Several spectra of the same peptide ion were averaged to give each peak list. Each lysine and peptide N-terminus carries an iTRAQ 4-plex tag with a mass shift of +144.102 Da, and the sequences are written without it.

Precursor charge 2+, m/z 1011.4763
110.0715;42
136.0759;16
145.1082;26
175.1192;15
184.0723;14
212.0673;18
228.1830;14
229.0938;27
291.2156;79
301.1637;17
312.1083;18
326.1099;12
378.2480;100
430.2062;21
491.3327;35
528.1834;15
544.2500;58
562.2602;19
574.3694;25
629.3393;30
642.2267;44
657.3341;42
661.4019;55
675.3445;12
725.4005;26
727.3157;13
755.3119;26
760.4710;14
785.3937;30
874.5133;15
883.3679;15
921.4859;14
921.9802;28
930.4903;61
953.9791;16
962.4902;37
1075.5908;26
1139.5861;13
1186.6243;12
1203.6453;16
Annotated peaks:
291.22 → y1 +K
378.25 → y2 +S
491.33 → y3 +I
725.40 → y5 +SM[+15.9949]
1139.59 → y9
312.11 → b1 +S[+79.9663]
528.18 → b3 +SE
642.23 → b4 +N
755.31 → b5 +I
883.37 → b6 +Q
574.37 → y4-64
661.40 → y5-64
760.47 → y6-64
874.51 → y7-64
921.49 → y7-17
1075.59 → y9-64
1203.65 → y10-64
301.16 → b2-98
430.21 → b3-98
544.25 → b4-98
657.33 → b5-98
785.39 → b6-98
727.32 → a5
962.49 → prec-98^2+
229.09 → int(NN)
145.11 → tag ion
Match: S[+79.9663]SENIQSNNVSM[+15.9949]ISK
Match confidence: 60%
Could also be: SS[+79.9663]ENIQSNNVSM[+15.9949]ISK, probability 35%
The peaks do not settle the modification site.

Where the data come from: Species sampled: Plasmodium falciparum. The data were collected using HCD fragmentation.